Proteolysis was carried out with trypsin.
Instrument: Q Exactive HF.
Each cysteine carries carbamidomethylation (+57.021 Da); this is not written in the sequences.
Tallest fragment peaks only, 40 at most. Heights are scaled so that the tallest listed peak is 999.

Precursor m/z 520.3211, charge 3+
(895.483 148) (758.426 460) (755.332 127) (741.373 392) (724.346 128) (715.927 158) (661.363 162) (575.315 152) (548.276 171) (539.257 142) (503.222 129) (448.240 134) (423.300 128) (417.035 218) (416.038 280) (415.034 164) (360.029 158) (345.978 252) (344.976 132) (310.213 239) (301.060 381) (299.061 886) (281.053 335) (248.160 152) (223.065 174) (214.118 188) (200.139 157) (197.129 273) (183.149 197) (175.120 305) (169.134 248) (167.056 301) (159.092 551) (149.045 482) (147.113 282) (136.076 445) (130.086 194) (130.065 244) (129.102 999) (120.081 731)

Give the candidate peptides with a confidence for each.
KPVLLLHPLGGWTK
Certainty: 99%

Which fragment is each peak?
129.10 y1-18 | 130.09 y1-17 | 147.11 y1 | 159.09 imm W | 248.16 y2 | 310.21 int(PVL) | 448.24 y8(2+) | 548.28 y5 | 661.36 y6 | 715.93 y13(2+) | 758.43 y7 | 895.48 y8

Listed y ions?
y1, y2, y5, y6, y7, y8 and y13.